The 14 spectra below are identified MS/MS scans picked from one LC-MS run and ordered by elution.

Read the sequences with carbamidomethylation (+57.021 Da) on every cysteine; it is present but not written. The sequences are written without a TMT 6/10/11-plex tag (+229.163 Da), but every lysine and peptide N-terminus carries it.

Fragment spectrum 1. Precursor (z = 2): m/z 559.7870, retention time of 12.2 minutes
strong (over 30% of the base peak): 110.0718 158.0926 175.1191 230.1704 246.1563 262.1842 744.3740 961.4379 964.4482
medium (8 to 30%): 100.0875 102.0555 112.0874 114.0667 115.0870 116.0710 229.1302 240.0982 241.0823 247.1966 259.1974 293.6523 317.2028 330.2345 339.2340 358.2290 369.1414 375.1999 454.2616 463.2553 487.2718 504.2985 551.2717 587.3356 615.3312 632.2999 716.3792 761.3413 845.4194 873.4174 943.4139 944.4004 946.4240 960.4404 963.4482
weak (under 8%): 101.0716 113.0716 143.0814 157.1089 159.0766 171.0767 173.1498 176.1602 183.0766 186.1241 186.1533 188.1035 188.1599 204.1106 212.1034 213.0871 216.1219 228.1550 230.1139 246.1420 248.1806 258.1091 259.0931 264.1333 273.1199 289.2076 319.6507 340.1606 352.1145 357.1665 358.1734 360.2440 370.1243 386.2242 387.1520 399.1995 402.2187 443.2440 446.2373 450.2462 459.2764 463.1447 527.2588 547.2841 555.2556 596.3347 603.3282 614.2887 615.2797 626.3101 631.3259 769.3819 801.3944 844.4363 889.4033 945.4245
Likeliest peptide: QEQEEAR
Probability: 99%
Ions assigned: y1 = 175.1191 | y2 = 246.1563 | y3 = 375.1999 | y5 = 632.2999 | y6 = 761.3413 | b1 = 358.2290 | b2 = 487.2718 | b3 = 615.3312 | b4 = 744.3740 | b5 = 873.4174 | y1-H2O = 157.1089 | y1-NH3 = 158.0926 | y2-NH3 = 229.1302 | y3-NH3 = 358.1734 | y5-H2O = 614.2887 | y5-NH3 = 615.2797 | a1 = 330.2345 | a2 = 459.2764 | a3 = 587.3356 | a4 = 716.3792 | a5 = 845.4194 | precursor-NH3 2+ = 551.2717 | internal EQE-H2O = 369.1414 | internal EQE = 387.1520 | immonium Q = 101.0716 | immonium E = 102.0555 | immonium R-NH3 = 112.0874 | cleaved tag = 230.1704

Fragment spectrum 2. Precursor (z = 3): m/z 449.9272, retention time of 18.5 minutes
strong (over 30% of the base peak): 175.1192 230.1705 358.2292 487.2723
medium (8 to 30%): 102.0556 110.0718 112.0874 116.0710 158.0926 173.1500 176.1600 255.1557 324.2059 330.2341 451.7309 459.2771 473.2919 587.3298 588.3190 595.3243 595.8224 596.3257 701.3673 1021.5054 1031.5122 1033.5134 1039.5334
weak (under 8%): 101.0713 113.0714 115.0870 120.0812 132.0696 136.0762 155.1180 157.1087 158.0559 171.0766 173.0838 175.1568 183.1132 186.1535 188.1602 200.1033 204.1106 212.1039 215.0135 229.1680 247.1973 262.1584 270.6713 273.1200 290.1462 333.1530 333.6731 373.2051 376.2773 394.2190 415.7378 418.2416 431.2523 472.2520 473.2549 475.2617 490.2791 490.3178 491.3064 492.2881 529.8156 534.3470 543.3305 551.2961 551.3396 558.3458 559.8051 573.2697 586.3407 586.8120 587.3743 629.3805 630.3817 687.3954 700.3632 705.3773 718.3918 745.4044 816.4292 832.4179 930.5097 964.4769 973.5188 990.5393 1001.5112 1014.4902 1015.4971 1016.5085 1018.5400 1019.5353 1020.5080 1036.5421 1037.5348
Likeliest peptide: QEVDKDR
Probability: 99%
Ions assigned: y1 = 175.1192 | y2 = 290.1462 | y3 2+ = 324.2059 | y5 2+ = 431.2523 | y6 = 990.5393 | b1 = 358.2292 | b2 = 487.2723 | b3 = 586.3407 | b4 = 701.3673 | b5 2+ = 529.8156 | b6 2+ = 587.3298 | y1-H2O = 157.1087 | y1-NH3 = 158.0926 | y2-NH3 = 273.1200 | y3-NH3 = 630.3817 | y4-NH3 = 745.4044 | y4-NH3 2+ = 373.2051 | y6-NH3 = 973.5188 | a1 = 330.2341 | a2 = 459.2771 | a3 = 558.3458 | internal DK = 473.2919 | internal DKD = 588.3190 | immonium Q = 101.0713 | immonium E = 102.0556 | immonium R-NH3 = 112.0874 | cleaved tag = 230.1705

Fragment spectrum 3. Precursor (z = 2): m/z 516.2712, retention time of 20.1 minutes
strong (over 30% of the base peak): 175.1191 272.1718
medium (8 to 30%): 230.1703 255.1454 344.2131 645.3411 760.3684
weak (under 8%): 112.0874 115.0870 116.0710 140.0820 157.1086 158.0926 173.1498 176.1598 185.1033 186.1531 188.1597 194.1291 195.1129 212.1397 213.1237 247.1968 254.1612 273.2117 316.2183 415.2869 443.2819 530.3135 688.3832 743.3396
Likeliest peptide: NVSDDPR
Probability: 99%
Ions assigned: y1 = 175.1191 | y2 = 272.1718 | b1 = 344.2131 | b2 = 443.2819 | b3 = 530.3135 | b4 = 645.3411 | b5 = 760.3684 | y1-H2O = 157.1086 | y1-NH3 = 158.0926 | y2-H2O = 254.1612 | y2-NH3 = 255.1454 | b5-NH3 = 743.3396 | a1 = 316.2183 | a2 = 415.2869 | immonium R-NH3 = 112.0874 | cleaved tag = 230.1703

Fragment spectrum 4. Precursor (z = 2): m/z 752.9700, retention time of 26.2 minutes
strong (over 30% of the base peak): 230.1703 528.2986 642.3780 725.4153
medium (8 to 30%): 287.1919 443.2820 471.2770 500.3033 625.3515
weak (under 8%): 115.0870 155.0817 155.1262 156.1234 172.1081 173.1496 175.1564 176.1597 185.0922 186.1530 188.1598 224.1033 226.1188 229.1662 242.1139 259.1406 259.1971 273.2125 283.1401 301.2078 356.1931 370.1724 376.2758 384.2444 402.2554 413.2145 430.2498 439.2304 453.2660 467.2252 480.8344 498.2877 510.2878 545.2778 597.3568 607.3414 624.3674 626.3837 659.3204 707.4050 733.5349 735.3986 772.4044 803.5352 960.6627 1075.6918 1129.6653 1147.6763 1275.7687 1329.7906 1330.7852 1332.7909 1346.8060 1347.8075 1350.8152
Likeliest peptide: AEDNLKK
Probability: 90%
Ions assigned: y1 = 376.2758 | y2 = 733.5349 | y4 = 960.6627 | y4 2+ = 480.8344 | y5 = 1075.6918 | b1 = 301.2078 | b2 = 430.2498 | b3 = 545.2778 | b4 = 659.3204 | b5 = 772.4044 | b6 = 1129.6653 | a1 = 273.2125 | a2 = 402.2554 | cleaved tag = 230.1703

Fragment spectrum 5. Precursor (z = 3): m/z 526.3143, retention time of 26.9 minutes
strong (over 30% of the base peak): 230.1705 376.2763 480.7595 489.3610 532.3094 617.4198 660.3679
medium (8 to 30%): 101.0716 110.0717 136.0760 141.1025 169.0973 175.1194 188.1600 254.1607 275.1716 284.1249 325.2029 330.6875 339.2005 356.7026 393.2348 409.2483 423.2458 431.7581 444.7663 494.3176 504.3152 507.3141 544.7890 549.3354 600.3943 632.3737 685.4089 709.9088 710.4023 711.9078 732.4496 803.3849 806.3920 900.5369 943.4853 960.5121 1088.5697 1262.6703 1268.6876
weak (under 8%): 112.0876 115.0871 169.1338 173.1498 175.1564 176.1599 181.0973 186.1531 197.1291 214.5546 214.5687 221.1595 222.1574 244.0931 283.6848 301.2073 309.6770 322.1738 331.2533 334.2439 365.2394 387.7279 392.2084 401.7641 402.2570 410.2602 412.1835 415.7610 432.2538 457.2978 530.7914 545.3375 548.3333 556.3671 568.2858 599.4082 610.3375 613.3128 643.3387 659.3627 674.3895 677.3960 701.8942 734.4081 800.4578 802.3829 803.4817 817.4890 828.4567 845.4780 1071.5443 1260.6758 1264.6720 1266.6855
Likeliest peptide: YRQPADQLK
Probability: 99%
Ions assigned: y1 = 376.2763 | y2 = 489.3610 | y3 = 617.4198 | y4 = 732.4496 | y5 = 803.4817 | y6 = 900.5369 | b1 = 393.2348 | b2 = 549.3354 | b2 2+ = 275.1716 | b3 = 677.3960 | b3 2+ = 339.2005 | b4 2+ = 387.7279 | b5 = 845.4780 | b5 2+ = 423.2458 | b6 = 960.5121 | b6 2+ = 480.7595 | b7 = 1088.5697 | b7 2+ = 544.7890 | y3-H2O = 599.4082 | y3-NH3 = 600.3943 | b2-NH3 = 532.3094 | b3-NH3 = 660.3679 | b3-NH3 2+ = 330.6875 | b5-NH3 = 828.4567 | b6-NH3 = 943.4853 | b7-NH3 = 1071.5443 | a1 = 365.2394 | a5 = 817.4890 | internal PA-CO = 141.1025 | internal PA = 169.0973 | internal DQ = 244.0931 | internal PAD = 284.1249 | internal QPAD = 412.1835 | immonium Q = 101.0716 | immonium R-NH3 = 112.0876 | immonium Y = 136.0760 | cleaved tag = 230.1705

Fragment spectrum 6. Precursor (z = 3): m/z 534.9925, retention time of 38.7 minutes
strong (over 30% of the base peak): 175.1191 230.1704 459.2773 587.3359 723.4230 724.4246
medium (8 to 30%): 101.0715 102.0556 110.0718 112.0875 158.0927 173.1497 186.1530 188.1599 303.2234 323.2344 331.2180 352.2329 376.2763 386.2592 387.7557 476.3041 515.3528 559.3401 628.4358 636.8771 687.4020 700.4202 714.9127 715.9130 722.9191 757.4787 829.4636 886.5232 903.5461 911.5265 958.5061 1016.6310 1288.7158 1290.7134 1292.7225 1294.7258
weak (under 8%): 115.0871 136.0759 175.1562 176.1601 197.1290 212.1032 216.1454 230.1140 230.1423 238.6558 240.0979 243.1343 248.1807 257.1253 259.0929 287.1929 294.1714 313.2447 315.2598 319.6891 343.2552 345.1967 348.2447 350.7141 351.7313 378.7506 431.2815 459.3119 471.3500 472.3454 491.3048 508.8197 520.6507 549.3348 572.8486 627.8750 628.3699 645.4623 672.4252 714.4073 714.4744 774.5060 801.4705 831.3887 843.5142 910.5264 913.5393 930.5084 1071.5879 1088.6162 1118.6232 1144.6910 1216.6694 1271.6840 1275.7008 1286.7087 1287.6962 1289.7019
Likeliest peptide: TQEEVAALKR
Probability: 90%
Ions assigned: y1 = 175.1191 | y3 = 645.4623 | y3 2+ = 323.2344 | y8 = 1144.6910 | y8 2+ = 572.8486 | y9 2+ = 636.8771 | b1 = 331.2180 | b2 = 459.2773 | b7 = 958.5061 | b8 = 1071.5879 | y1-NH3 = 158.0927 | y2-NH3 = 515.3528 | y3-NH3 = 628.4358 | y9-H2O 2+ = 627.8750 | y9-NH3 2+ = 628.3699 | a1 = 303.2234 | a2 = 431.2815 | a7 = 930.5084 | immonium Q = 101.0715 | immonium E = 102.0556 | immonium R-NH3 = 112.0875 | cleaved tag = 230.1704

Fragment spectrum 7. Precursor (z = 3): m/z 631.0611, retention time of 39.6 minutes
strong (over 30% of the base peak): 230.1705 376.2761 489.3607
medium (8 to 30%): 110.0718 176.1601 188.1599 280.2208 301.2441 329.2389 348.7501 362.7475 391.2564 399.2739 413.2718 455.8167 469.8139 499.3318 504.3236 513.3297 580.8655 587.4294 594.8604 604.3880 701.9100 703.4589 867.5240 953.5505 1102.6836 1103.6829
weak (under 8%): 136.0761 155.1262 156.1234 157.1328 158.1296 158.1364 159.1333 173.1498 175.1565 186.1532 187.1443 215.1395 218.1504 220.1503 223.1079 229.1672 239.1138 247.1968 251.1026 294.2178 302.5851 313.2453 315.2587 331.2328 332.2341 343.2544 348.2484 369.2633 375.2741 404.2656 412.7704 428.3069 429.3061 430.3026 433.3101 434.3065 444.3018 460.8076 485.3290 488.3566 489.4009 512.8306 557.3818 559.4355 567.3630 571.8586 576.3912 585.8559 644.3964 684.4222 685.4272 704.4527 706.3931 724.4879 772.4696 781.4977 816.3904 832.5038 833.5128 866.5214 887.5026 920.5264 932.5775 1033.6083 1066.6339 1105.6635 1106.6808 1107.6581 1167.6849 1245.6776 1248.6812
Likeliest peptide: KHTLSYVDIK
Probability: 99%
Ions assigned: y1 = 376.2761 | y2 = 489.3607 | y3 = 604.3880 | y4 = 703.4589 | y5 = 866.5214 | y6 = 953.5505 | y7 = 1066.6339 | y8 = 1167.6849 | b1 = 587.4294 | b1 2+ = 294.2178 | b2 = 724.4879 | b2 2+ = 362.7475 | b3 2+ = 413.2718 | b4 2+ = 469.8139 | b5 2+ = 513.3297 | b6 2+ = 594.8604 | b7 2+ = 644.3964 | b8 2+ = 701.9100 | b3-H2O 2+ = 404.2656 | b4-H2O 2+ = 460.8076 | b5-H2O 2+ = 504.3236 | b6-H2O 2+ = 585.8559 | a1 = 559.4355 | internal TL-CO = 187.1443 | internal TL = 215.1395 | internal SY-CO = 223.1079 | internal HT = 239.1138 | internal SY = 251.1026 | immonium H = 110.0718 | immonium Y = 136.0761 | cleaved tag = 230.1705

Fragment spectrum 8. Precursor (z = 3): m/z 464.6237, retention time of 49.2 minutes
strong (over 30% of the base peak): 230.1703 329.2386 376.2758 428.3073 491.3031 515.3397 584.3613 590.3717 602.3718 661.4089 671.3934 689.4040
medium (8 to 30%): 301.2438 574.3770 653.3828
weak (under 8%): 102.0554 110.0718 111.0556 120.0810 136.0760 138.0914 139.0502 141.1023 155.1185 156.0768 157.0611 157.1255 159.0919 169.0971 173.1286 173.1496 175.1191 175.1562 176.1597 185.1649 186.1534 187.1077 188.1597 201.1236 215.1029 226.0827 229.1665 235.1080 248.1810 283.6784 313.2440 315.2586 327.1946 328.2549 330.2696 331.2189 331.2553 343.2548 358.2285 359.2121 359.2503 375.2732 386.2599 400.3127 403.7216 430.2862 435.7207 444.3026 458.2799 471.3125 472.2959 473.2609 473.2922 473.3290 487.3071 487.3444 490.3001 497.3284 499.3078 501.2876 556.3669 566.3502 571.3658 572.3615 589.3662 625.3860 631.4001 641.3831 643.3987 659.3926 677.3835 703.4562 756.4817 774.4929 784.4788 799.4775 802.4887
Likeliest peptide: VVSSSIVDK
Probability: 99%
Ions assigned: y1 = 376.2758 | y2 = 491.3031 | y3 = 590.3717 | y4 = 703.4562 | b1 = 329.2386 | b2 = 428.3073 | b3 = 515.3397 | b4 = 602.3718 | b5 = 689.4040 | b6 = 802.4887 | y1-NH3 = 359.2503 | y2-H2O = 473.2922 | y3-H2O = 572.3615 | b3-H2O = 497.3284 | b4-H2O = 584.3613 | b5-H2O = 671.3934 | b6-H2O = 784.4788 | a1 = 301.2438 | a2 = 400.3127 | a3 = 487.3444 | a4 = 574.3770 | a5 = 661.4089 | a6 = 774.4929 | internal VS-H2O = 169.0971 | internal SI-CO = 173.1286 | internal VS = 187.1077 | internal SI = 201.1236 | internal VD = 215.1029 | cleaved tag = 230.1703

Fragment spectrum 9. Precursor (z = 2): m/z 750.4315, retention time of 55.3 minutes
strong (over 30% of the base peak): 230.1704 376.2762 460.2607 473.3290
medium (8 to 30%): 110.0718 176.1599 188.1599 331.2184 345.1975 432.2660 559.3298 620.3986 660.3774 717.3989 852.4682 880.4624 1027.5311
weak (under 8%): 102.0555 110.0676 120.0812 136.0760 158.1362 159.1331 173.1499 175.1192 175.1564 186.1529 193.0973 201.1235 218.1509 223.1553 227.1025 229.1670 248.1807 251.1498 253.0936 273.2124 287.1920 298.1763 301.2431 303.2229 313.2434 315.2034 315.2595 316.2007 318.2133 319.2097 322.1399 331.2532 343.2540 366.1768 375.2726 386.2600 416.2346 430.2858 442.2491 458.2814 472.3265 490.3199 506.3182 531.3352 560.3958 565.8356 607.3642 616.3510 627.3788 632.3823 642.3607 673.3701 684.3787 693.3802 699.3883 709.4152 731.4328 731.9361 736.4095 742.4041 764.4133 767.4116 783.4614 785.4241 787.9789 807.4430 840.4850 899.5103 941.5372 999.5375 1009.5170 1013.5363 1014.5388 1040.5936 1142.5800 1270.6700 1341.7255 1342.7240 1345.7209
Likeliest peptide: TEVTGYFPK
Probability: 99%
Ions assigned: y1 = 376.2762 | y2 = 473.3290 | y3 = 620.3986 | y4 = 783.4614 | y5 = 840.4850 | y6 = 941.5372 | y7 = 1040.5936 | b1 = 331.2184 | b2 = 460.2607 | b3 = 559.3298 | b4 = 660.3774 | b5 = 717.3989 | b6 = 880.4624 | b7 = 1027.5311 | b2-H2O = 442.2491 | b4-H2O = 642.3607 | b5-H2O = 699.3883 | b7-H2O = 1009.5170 | a1 = 303.2229 | a2 = 432.2660 | a3 = 531.3352 | a4 = 632.3823 | a6 = 852.4682 | a7 = 999.5375 | internal VT = 201.1235 | internal TGY = 322.1399 | immonium E = 102.0555 | immonium F = 120.0812 | immonium Y = 136.0760 | cleaved tag = 230.1704

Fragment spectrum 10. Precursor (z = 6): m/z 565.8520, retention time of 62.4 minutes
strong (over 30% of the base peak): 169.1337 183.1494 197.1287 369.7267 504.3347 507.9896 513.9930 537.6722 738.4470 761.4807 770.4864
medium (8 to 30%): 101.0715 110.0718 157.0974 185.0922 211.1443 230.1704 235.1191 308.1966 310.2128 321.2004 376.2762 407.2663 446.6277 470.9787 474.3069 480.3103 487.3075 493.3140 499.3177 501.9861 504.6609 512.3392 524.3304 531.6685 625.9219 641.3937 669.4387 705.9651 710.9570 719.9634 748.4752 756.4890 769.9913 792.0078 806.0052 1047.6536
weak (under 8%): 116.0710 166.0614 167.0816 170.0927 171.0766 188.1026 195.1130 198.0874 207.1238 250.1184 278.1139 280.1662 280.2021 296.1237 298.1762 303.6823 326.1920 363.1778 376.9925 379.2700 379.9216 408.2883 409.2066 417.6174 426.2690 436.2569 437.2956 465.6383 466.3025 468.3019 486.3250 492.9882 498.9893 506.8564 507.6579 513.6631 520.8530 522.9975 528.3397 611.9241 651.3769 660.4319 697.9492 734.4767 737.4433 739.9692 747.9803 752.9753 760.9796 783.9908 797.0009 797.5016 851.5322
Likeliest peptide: SKRPIPISTTAPPIQSPLPVIPHQK
Probability: 99%
Ions assigned: y1 = 376.2762 | y2 = 504.3347 | y3 = 641.3937 | y3 2+ = 321.2004 | y4 = 738.4470 | y4 2+ = 369.7267 | y5 = 851.5322 | y5 2+ = 426.2690 | y7 = 1047.6536 | y7 2+ = 524.3304 | b5 2+ = 520.8530 | b6 3+ = 379.9216 | b7 2+ = 625.9219 | b7 3+ = 417.6174 | b8 2+ = 669.4387 | b8 3+ = 446.6277 | b9 2+ = 719.9634 | b9 3+ = 480.3103 | b10 2+ = 770.4864 | b10 3+ = 513.9930 | b11 2+ = 806.0052 | b11 3+ = 537.6722 | y2-H2O = 486.3250 | y2-NH3 = 487.3075 | b5-NH3 2+ = 512.3392 | b8-H2O 2+ = 660.4319 | b9-H2O 2+ = 710.9570 | b10-H2O 2+ = 761.4807 | b11-H2O 2+ = 797.0009 | internal SP-CO = 157.0974 | internal SP-H2O = 167.0816 | internal PV-CO = 169.1337 | internal PI-CO = 183.1494 | internal SP = 185.0922 | internal PP = 195.1130 | internal PV = 197.1287 | internal PH-CO = 207.1238 | internal PI = 211.1443 | internal PH = 235.1191 | internal PIS-H2O = 280.1662 | internal PIS = 298.1762 | internal PIP = 308.1966 | internal LPV = 310.2128 | internal PHQ = 363.1778 | internal PLPV = 407.2663 | internal PPIQ = 436.2569 | immonium Q = 101.0715 | immonium H = 110.0718 | cleaved tag = 230.1704 | b11-H2O 2+ 13C = 797.5016

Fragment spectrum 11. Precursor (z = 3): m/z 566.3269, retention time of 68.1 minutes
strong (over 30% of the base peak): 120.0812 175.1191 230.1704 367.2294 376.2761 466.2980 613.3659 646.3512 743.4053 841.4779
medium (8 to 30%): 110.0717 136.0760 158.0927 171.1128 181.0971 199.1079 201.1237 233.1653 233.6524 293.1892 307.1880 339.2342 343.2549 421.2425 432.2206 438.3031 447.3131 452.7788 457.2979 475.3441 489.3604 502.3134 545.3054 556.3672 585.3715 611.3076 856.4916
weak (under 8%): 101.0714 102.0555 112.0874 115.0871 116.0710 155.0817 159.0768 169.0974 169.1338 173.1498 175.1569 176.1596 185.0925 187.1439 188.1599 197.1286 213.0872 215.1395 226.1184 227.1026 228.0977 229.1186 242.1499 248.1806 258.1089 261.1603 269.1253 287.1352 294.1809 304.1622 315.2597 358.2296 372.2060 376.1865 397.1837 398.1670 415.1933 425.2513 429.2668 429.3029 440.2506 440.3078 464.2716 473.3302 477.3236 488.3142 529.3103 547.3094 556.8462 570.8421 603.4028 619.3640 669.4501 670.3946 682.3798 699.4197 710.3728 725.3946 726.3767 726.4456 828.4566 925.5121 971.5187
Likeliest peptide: HVFIDLPTLQER
Probability: 99%
Ions assigned: y1 = 175.1191 | y2 = 304.1622 | y3 = 432.2206 | y4 = 545.3054 | y5 = 646.3512 | y6 = 743.4053 | y6 2+ = 372.2060 | y7 = 856.4916 | y8 = 971.5187 | b1 = 367.2294 | b2 = 466.2980 | b2 2+ = 233.6524 | b3 = 613.3659 | b3 2+ = 307.1880 | b4 = 726.4456 | b5 = 841.4779 | b5 2+ = 421.2425 | y1-NH3 = 158.0927 | y2-NH3 = 287.1352 | y3-NH3 = 415.1933 | y6-H2O = 725.3946 | y6-NH3 = 726.3767 | a1 = 339.2342 | a2 = 438.3031 | a3 = 585.3715 | internal PT-CO = 171.1128 | internal PT-H2O = 181.0971 | internal TL-CO = 187.1439 | internal TL-H2O = 197.1286 | internal PT = 199.1079 | internal ID-CO = 201.1237 | internal TL = 215.1395 | internal ID = 229.1186 | internal FI-CO = 233.1653 | internal LQ = 242.1499 | internal QE = 258.1089 | internal FI = 261.1603 | internal FID = 376.1865 | internal PTLQ = 440.2506 | immonium Q = 101.0714 | immonium E = 102.0555 | immonium H = 110.0717 | immonium R-NH3 = 112.0874 | immonium F = 120.0812 | cleaved tag = 230.1704

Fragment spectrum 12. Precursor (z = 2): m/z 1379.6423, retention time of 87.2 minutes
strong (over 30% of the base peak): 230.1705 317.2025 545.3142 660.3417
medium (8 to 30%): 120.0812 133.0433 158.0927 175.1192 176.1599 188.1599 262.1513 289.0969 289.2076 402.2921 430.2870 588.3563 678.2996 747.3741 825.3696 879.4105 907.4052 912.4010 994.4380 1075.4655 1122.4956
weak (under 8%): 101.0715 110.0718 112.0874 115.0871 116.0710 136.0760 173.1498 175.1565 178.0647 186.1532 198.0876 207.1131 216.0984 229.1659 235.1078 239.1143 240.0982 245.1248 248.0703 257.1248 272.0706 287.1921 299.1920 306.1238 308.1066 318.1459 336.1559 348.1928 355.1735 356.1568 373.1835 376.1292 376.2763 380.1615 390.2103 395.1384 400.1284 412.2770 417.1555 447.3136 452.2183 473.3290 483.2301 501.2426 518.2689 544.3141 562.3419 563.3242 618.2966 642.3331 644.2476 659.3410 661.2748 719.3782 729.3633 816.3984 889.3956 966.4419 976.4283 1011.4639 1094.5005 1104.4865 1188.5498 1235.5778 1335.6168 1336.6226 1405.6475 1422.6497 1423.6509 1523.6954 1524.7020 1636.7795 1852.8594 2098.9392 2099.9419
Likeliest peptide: SLDDSCSQLTSFLYSFCQQSR
Probability: 99%
Ions assigned: y1 = 175.1192 | y2 = 262.1513 | y3 = 390.2103 | y4 = 518.2689 | y5 = 678.2996 | y6 = 825.3696 | y7 = 912.4010 | y8 = 1075.4655 | y9 = 1188.5498 | y10 = 1335.6168 | y11 = 1422.6497 | y12 = 1523.6954 | y13 = 1636.7795 | y17 = 2098.9392 | b1 = 317.2025 | b2 = 430.2870 | b3 = 545.3142 | b4 = 660.3417 | b5 = 747.3741 | b6 = 907.4052 | b7 = 994.4380 | b8 = 1122.4956 | b9 = 1235.5778 | b10 = 1336.6226 | b11 = 1423.6509 | y1-NH3 = 158.0927 | y2-NH3 = 245.1248 | y3-NH3 = 373.1835 | y4-NH3 = 501.2426 | y5-NH3 = 661.2748 | b2-H2O = 412.2770 | b4-H2O = 642.3331 | b5-H2O = 729.3633 | b6-H2O = 889.3956 | b7-H2O = 976.4283 | b8-H2O = 1104.4865 | b11-H2O = 1405.6475 | a1 = 289.2076 | a2 = 402.2921 | a5 = 719.3782 | a6 = 879.4105 | a7 = 966.4419 | a8 = 1094.5005 | internal SQ-H2O = 198.0876 | internal SF-CO = 207.1131 | internal SQ = 216.0984 | internal SF = 235.1078 | internal SC = 248.0703 | internal QQ = 257.1248 | internal CQ = 289.0969 | internal FC = 308.1066 | internal TSF-H2O = 318.1459 | internal TSF = 336.1559 | internal SFL = 348.1928 | internal CSQ = 376.1292 | internal SFC = 395.1384 | internal CQQ = 417.1555 | immonium Q = 101.0715 | immonium R-NH3 = 112.0874 | immonium F = 120.0812 | immonium C(cam) = 133.0433 | immonium Y = 136.0760 | cleaved tag = 230.1705 | y12 13C = 1524.7020 | y17 13C = 2099.9419

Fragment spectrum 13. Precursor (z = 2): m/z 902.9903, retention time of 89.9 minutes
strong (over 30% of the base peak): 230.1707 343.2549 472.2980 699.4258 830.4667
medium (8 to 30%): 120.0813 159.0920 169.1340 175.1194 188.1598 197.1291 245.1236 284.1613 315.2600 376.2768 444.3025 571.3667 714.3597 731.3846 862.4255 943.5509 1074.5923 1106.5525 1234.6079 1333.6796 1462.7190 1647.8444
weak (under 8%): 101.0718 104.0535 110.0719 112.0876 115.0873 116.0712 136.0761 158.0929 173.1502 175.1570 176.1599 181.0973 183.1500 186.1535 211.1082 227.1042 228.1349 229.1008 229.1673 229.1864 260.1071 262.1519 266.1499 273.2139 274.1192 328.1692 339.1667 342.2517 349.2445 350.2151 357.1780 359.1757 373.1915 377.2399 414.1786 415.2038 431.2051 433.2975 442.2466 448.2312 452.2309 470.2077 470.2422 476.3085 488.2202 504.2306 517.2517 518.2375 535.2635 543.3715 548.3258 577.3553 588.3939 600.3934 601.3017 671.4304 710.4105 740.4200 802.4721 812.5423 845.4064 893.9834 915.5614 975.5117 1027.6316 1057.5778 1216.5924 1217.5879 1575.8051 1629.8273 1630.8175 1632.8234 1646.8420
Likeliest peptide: LEVQMLMPVSWSR
Probability: 99%
Ions assigned: y1 = 175.1194 | y2 = 262.1519 | y3 = 448.2312 | y4 = 535.2635 | y6 = 731.3846 | y7 = 862.4255 | y8 = 975.5117 | y9 = 1106.5525 | y10 = 1234.6079 | y11 = 1333.6796 | y12 = 1462.7190 | b1 = 343.2549 | b2 = 472.2980 | b3 = 571.3667 | b4 = 699.4258 | b5 = 830.4667 | b6 = 943.5509 | b7 = 1074.5923 | y1-NH3 = 158.0929 | y2-NH3 = 245.1236 | y3-NH3 = 431.2051 | y4-H2O = 517.2517 | y4-NH3 = 518.2375 | y6-NH3 = 714.3597 | y7-NH3 = 845.4064 | y10-H2O = 1216.5924 | y10-NH3 = 1217.5879 | a1 = 315.2600 | a2 = 444.3025 | a3 = 543.3715 | a4 = 671.4304 | a5 = 802.4721 | a6 = 915.5614 | precursor-H2O 2+ = 893.9834 | internal PV-CO = 169.1340 | internal PV = 197.1291 | internal VQ = 228.1349 | internal MP = 229.1008 | internal QM = 260.1071 | internal PVS-H2O = 266.1499 | internal SW = 274.1192 | internal PVS = 284.1613 | internal MPV = 328.1692 | internal EVQ-H2O = 339.1667 | internal EVQ = 357.1780 | internal VQM = 359.1757 | internal QML = 373.1915 | internal MPVS = 415.2038 | internal PVSW = 470.2422 | internal EVQM = 488.2202 | internal QMLM = 504.2306 | immonium Q = 101.0718 | immonium M = 104.0535 | immonium R-NH3 = 112.0876 | immonium W = 159.0920 | cleaved tag = 230.1707

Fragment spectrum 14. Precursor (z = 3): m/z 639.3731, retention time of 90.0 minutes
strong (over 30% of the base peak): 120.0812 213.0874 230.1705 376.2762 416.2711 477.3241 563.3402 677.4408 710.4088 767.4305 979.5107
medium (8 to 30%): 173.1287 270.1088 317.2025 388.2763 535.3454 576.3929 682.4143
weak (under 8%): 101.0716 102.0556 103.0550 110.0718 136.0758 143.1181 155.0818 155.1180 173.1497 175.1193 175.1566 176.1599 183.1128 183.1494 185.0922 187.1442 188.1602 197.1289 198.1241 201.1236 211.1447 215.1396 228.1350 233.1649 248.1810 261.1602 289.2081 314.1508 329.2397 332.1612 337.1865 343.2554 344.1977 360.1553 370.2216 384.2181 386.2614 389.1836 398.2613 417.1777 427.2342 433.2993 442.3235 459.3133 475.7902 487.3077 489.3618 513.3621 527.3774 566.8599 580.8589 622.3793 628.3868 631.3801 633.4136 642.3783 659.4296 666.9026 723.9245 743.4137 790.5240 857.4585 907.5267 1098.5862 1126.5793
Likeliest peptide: SVFFGPDFITVTK
Probability: 99%
Ions assigned: y1 = 376.2762 | y2 = 477.3241 | y3 = 576.3929 | y4 = 677.4408 | y5 = 790.5240 | b1 = 317.2025 | b2 = 416.2711 | b3 = 563.3402 | b4 = 710.4088 | b5 = 767.4305 | b7 = 979.5107 | b8 = 1126.5793 | y2-H2O = 459.3133 | y4-H2O = 659.4296 | b2-H2O = 398.2613 | a1 = 289.2081 | a2 = 388.2763 | a3 = 535.3454 | a4 = 682.4143 | a8 = 1098.5862 | internal GP = 155.0818 | internal TV-CO = 173.1287 | internal TV-H2O = 183.1128 | internal PD-CO = 185.0922 | internal IT-CO = 187.1442 | internal IT-H2O = 197.1289 | internal TV = 201.1236 | internal PD = 213.0874 | internal IT = 215.1396 | internal FI-CO = 233.1649 | internal FI = 261.1602 | internal GPD = 270.1088 | internal PDF = 360.1553 | internal FGPD = 417.1777 | immonium F = 120.0812 | cleaved tag = 230.1705

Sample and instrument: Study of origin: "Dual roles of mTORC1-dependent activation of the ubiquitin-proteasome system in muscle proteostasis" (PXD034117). This sample is of Mus musculus origin. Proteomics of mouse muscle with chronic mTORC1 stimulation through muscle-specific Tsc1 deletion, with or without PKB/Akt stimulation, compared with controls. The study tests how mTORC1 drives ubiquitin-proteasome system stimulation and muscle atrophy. Conditions of this sample: material: skeletal muscle. The proteins underwent trypsin digestion. MS/MS acquired on Q Exactive HF.